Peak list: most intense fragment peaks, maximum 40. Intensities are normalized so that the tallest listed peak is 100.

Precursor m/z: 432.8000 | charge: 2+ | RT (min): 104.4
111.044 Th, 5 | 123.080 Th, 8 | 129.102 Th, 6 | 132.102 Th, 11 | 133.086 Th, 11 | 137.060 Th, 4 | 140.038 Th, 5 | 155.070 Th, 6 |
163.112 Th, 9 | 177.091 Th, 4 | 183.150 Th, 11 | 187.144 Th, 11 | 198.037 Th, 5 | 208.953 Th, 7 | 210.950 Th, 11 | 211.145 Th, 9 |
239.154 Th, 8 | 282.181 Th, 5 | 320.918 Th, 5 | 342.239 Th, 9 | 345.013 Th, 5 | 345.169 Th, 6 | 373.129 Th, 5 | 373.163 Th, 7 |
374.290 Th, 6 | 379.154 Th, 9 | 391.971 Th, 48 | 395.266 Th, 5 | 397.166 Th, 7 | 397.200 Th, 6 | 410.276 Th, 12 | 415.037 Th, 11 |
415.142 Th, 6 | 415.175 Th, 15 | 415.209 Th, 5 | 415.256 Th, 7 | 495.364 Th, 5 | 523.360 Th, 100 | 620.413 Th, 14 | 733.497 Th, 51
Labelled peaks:
132.102 → y1
183.150 → LP-28 internal
211.145 → LP internal
282.181 → PAL internal
342.239 → y3
395.266 → PALL internal
410.276 → b4
495.364 → a5
523.360 → b5
620.413 → b6
733.497 → b7
Sequence: KPALLPLL
Confidence in the match: 65%
Not ruled out: ALKPLPLL [25%]
Precursor neutral mass: 863.585 Da

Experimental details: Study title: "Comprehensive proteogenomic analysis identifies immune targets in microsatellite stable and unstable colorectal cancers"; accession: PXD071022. The sample originates from Homo sapiens. Sample conditions: material: primary tumor tissue (colon); clinical group: colorectal adenocarcinoma; extract: HLA class I peptides (W6/32 immunoprecipitation). Undigested sample; no protease applied. Measurements were performed with Orbitrap Ascend as the instrument.